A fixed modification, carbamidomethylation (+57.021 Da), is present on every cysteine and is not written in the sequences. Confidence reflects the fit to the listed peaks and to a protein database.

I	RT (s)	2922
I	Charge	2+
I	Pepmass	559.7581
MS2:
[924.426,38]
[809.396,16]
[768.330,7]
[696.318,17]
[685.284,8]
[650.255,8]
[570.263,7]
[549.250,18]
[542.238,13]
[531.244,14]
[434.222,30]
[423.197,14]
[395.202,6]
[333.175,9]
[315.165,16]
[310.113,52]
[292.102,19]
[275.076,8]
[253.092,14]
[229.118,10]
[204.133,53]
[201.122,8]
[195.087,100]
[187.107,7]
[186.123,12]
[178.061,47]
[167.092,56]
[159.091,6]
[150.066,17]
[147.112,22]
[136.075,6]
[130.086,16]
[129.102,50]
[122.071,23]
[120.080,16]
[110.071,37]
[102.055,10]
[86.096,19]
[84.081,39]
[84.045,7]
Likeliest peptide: GHDLFDTEGK
Reliability: high, 99%
Chemical formula: C48H71N13O18 | Error: -2.1 ppm | Bond coverage: 9 of 9 | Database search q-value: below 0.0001 | Species: Mytilus edulis | Observed mass: 1117.502 Da | Residues whose order the peaks leave open: none
Peak assignments:
ion	m/z
immonium E-H2O	84.045
immonium K-NH3	84.081
immonium L/I	86.096
immonium E	102.055
immonium H	110.071
immonium F	120.080
y1-H2O+	129.102
y1-NH3+	130.086
y1+	147.112
a2+	167.092
y2-H2O+	186.123
y2-NH3+	187.107
b2+	195.087
DL-CO internal	201.122
y2+	204.133
DL internal	229.118
HD internal	253.092
b3-H2O+	292.102
b3+	310.113
y3-H2O+	315.165
y3+	333.175
a4+	395.202
b4+	423.197
y4+	434.222
y9++	531.244
y5+	549.250
b5+	570.263
b6+	685.284
y6+	696.318
b7-H2O+	768.330
y7+	809.396
y8+	924.426

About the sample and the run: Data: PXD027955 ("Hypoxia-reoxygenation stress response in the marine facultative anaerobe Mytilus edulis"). Origin (species): Mytilus edulis. Sample conditions: material: digestive gland mitochondria; extract: phosphoprotein enrichment; treatment: hypoxia-reoxygenation (10 min anoxia, 15 min reoxygenation). Proteolytic enzyme: trypsin. The mass spectrometer used for acquisition was Q Exactive.